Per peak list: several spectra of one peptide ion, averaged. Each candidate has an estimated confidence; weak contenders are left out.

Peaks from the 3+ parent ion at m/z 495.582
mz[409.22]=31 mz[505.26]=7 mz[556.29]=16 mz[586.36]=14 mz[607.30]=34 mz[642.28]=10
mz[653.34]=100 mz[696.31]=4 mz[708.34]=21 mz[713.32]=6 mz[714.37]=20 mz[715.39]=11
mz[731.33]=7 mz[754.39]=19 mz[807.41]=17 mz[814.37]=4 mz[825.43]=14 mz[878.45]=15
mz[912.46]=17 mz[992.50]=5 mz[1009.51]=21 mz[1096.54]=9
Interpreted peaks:
409.22 → y3+
556.29 → y4+
653.34 → y5+
754.39 → y6+
825.43 → y7+
912.46 → y8+
1009.51 → y9+
505.26 → y9++
1096.54 → y10+
731.33 → b8+
807.41 → y7-H2O+
642.28 → b7-H2O+
713.32 → b8-H2O+
814.37 → b9-H2O+
ID: MGSISPSATPFPHR
Confidence: 0.99
Other candidates: nothing close
Theoretical neutral mass: 1483.7242 Da | Backbone bonds with an ion: 8 of 13 | Order taken from the database: M1-I4, P12-R14

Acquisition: Sample source (organism): Zea mays. Precursor fragmentation: CID.